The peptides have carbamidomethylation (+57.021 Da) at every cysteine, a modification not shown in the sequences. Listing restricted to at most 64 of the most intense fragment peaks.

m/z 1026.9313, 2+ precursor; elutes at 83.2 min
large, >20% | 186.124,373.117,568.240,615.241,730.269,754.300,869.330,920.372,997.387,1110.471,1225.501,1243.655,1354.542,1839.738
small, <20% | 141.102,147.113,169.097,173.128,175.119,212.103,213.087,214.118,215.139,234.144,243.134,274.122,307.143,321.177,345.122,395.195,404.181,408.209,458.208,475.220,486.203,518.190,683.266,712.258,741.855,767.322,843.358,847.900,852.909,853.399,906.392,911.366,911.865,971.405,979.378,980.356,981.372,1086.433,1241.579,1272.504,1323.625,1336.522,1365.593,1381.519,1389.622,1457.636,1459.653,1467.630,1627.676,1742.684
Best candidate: NVPDCLEDIQDADCSSSK (prob. 99%)
Measured neutral mass: 2051.848 Da
Residues whose order the peaks leave open: N1-V2, D4-C5
Peak identities: 920.372 is y(16)++; 186.124 is a(2); 1354.542 is y(12); 997.387 is y(9); 1225.501 is y(11); 730.269 is internal-PDCLED; 373.117 is internal-PDC; 1110.471 is y(10); 869.330 is y(8); 1839.738 is y(16); 754.300 is y(7); 568.240 is y(5); 615.241 is internal-PDCLE; 980.356 is y(9)-NH3; 683.266 is y(6); 486.203 is internal-PDCL; 1467.630 is y(13); 213.087 is internal-PD; 214.118 is b(2); 408.209 is y(4); 911.865 is y(16)-NH3++; 1336.522 is y(12)-H2O; 215.139 is internal-LE-CO; 321.177 is y(3); 911.366 is y(16)-H2O++; 274.122 is internal-CL; 518.190 is internal-DCLE; 147.113 is y(1); 1742.684 is y(15); 979.378 is y(9)-H2O; 234.144 is y(2); 243.134 is internal-LE

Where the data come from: Derived from Homo sapiens. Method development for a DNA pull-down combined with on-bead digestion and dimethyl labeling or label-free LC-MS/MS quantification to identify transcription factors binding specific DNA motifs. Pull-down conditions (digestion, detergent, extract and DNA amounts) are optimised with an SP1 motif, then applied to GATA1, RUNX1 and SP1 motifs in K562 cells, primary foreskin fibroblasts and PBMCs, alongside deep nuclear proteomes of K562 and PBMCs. The sample: material: peripheral blood mononuclear cell nuclear extract; treatment: none (nuclear proteome); extract: nuclear extract, FASP digest; method: label-free, SAX fractionation; fraction: SAX pH 3. Peptide fragmentation: HCD.